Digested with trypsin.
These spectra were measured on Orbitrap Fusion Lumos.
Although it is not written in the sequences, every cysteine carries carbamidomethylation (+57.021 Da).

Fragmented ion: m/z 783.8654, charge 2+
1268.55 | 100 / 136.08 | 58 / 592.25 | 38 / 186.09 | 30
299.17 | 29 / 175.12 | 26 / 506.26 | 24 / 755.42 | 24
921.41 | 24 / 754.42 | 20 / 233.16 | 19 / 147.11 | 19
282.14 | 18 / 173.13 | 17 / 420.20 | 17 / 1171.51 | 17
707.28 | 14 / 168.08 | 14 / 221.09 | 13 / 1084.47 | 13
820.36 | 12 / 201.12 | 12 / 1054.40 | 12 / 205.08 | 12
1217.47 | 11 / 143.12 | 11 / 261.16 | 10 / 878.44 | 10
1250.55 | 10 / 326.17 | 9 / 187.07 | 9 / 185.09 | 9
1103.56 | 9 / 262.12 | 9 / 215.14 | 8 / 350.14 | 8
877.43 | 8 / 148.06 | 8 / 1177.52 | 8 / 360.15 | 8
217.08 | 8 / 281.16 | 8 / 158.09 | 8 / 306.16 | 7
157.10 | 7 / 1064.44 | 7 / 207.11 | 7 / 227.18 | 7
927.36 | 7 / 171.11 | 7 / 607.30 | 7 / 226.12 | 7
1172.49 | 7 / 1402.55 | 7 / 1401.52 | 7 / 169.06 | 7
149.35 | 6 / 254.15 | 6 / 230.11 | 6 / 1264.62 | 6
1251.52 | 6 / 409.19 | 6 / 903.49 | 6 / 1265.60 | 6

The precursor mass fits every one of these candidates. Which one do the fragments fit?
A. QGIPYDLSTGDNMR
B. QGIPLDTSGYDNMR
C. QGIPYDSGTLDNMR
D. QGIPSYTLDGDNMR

D, i.e. QGIPSYTLDGDNMR. Matching b and y ions: 8 for A, 7 for B, 7 for C and 12 for D.

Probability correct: 99%
Peaks accounted for: 136.08 Y immonium; 143.12 internal GI-CO; 157.10 internal PS-CO; 158.09 a2; 168.08 b2-H2O; 169.06 b2-NH3; 171.11 internal GI; 175.12 y1; 185.09 internal PS; 186.09 b2; 215.14 internal TL; 281.16 b3-H2O; 282.14 b3-NH3; 299.17 b3; 306.16 y2; 420.20 y3; 592.25 y5; 707.28 y6; 820.36 y7; 921.41 y8; 1084.47 y9; 1171.51 y10; 1250.55 y11-H2O; 1251.52 y11-NH3; 1268.55 y11